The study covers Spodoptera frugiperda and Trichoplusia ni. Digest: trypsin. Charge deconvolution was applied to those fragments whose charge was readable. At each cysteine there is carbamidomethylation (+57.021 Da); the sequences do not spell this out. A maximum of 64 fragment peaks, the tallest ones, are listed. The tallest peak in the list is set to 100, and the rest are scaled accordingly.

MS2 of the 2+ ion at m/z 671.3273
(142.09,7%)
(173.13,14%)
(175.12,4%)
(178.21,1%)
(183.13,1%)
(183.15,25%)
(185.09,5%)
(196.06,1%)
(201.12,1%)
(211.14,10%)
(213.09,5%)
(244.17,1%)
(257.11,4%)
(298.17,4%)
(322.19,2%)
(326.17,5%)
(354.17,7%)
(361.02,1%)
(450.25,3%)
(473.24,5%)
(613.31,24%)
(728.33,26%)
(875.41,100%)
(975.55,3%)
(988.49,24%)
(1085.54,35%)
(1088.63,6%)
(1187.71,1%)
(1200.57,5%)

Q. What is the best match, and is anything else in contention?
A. [Acetyl]-VDPIFDYQFR - confident

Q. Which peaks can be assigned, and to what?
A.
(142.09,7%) b_1
(173.13,14%) unknown
(175.12,4%) y_1
(178.21,1%) unknown
(183.13,1%) unknown
(183.15,25%) internal PI-CO
(185.09,5%) internal DP-CO
(196.06,1%) unknown
(201.12,1%) unknown
(211.14,10%) internal PI
(213.09,5%) internal DP
(244.17,1%) unknown
(257.11,4%) b_2
(298.17,4%) unknown
(322.19,2%) y_2
(326.17,5%) a_3
(354.17,7%) b_3
(361.02,1%) unknown
(450.25,3%) y_3
(473.24,5%) internal DPIF
(613.31,24%) y_4
(728.33,26%) y_5
(875.41,100%) y_6
(975.55,3%) unknown
(988.49,24%) y_7
(1085.54,35%) y_8
(1088.63,6%) unknown
(1187.71,1%) unknown
(1200.57,5%) y_9

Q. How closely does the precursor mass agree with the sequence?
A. Since the calculated m/z is 671.3273, the error works out to 0.0 ppm.